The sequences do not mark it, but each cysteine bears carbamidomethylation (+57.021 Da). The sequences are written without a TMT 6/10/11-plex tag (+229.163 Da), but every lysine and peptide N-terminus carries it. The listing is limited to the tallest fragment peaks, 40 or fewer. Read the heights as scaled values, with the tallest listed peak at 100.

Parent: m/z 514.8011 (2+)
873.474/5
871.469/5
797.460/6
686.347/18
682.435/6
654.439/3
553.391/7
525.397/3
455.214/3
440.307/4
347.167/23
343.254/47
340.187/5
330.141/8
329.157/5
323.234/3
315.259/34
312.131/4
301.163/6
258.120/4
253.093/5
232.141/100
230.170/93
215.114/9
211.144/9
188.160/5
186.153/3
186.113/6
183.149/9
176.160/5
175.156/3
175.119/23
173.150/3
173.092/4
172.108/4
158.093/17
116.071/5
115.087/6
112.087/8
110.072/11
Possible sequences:
  LPLEN[Deamidated]GR	very strong, 99%
Modified residues: deamidation on N5
Elemental formula: C42[13C]4H78N11[15N]O14
Bond coverage: 6 of 6
Organism: Mus musculus
Residues the ladder does not order: none
Fragment ions: y1+ (175.119); y2+ (232.141); y3+ (347.167); y6+ (686.347); b1+ (343.254); b2+ (440.307); b3+ (553.391); b4+ (682.435); b5+ (797.460); y1-NH3+ (158.093); y2-NH3+ (215.114); y3-H2O+ (329.157); y3-NH3+ (330.141); a1+ (315.259); a3+ (525.397); a4+ (654.439); int. PL-CO (183.149); int. PL (211.144); int. PLE (340.187); int. PLEN[Deamidated] (455.214); imm(R-NH3) (112.087); intact tag (230.170)

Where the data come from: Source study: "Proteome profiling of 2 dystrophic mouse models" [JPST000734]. Material from Mus musculus was analysed. Sample details: strain: C57BL/6 background; material: tibialis anterior muscle; health: mixed: healthy and Duchenne muscular dystrophy models; multiplexed genotypes: wild type, mdx, mdx52 (3 mice each); fraction: IEF fraction 23. The proteins had been digested by trypsin. Setup: Q Exactive, HCD.